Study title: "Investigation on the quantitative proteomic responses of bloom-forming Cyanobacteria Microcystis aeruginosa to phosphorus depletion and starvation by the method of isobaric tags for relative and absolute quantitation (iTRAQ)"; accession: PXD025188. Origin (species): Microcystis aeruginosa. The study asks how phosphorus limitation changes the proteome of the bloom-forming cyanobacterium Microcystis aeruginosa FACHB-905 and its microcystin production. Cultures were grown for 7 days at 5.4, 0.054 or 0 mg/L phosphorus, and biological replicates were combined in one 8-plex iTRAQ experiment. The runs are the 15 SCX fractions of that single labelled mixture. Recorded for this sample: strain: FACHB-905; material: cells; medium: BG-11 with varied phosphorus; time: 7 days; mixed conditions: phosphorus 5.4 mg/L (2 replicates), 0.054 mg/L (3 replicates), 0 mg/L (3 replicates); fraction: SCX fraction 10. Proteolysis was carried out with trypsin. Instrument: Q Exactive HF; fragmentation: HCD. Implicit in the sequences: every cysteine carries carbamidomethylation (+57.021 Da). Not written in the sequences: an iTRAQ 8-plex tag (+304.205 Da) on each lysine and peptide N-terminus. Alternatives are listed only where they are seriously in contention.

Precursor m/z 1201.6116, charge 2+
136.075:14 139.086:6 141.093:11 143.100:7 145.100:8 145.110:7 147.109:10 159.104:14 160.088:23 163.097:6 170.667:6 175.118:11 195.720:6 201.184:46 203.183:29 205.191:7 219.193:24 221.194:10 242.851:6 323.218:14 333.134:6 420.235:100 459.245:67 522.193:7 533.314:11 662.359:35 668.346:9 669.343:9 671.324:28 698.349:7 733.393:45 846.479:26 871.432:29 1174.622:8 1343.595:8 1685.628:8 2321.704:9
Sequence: DLEAIVNDEIDTVPDHFR 0.99
Calculated mass: 2401.2068 Da | Precursor error: +0.8 ppm | Matched intensity: 54% | Cleavages seen: 11 of 17 | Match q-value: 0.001 | Source protein: 2-isopropylmalate synthase (leuA, B0JGK2) | Residues: 392-409 | Organism: Microcystis aeruginosa
Marked peaks: 175.12 [y1 +R]; 459.25 [y3 +HF]; 671.32 [y5 +PD]; 871.43 [y7 +TV]; 1343.60 [y11]; 420.24 [b1 +D]; 533.31 [b2 +L]; 662.36 [b3 +E]; 733.39 [b4 +A]; 846.48 [b5 +I]; 1174.62 [b8 +VND]